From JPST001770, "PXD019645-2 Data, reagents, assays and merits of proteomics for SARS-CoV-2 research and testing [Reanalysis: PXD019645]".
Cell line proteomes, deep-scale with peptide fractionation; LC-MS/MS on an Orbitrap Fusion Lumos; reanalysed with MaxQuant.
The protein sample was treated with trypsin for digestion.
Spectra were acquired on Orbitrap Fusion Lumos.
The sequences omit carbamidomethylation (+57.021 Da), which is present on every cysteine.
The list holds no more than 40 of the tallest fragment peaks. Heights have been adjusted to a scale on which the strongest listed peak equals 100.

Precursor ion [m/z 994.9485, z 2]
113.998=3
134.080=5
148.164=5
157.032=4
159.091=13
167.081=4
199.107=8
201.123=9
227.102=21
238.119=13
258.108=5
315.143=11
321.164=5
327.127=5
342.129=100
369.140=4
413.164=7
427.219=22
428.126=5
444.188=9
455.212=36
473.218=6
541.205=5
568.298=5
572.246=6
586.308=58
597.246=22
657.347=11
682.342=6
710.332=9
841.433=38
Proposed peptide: WQEQSCSLEPSAPEDLL
Confidence: 0.90
Also possible: none close
Formula: C85H129N21O32S
Calculated mass: 1987.8833 Da
Bonds covered: 6 of 16
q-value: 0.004
Peak assignments: 342.129: int. PED | 586.308: y5 | 841.433: y8 | 455.212: int. PEDL | 427.219: int. SLEP | 159.091: immonium W | 315.143: b2 | 657.347: y6 | 444.188: b3 | 413.164: int. APED | 572.246: b4 | 568.298: y5-H2O